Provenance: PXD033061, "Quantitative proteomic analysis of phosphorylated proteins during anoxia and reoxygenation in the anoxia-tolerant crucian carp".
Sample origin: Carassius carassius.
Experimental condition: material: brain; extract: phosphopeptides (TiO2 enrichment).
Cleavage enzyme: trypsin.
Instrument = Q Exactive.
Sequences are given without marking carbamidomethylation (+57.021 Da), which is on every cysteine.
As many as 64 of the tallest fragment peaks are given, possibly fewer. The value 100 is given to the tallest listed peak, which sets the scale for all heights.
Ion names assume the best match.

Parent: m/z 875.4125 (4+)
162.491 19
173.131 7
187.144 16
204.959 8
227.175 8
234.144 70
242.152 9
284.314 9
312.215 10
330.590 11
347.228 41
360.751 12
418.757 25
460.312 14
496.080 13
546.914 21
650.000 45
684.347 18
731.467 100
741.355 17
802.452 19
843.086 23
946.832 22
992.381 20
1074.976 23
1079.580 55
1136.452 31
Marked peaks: 234.144 = y2 +SK | 347.228 = y3 +I | 460.312 = y4 +L | 731.467 = y7 +GTL | 1079.580 = y11 | 1136.452 = b9 | 227.175 = int LL
Proposed peptides:
1) KESENCDCLQGFQLTHSLGGGTGSGM(ox)GTLLISK (confidence 0.60)
Observed mass: 3497.621 Da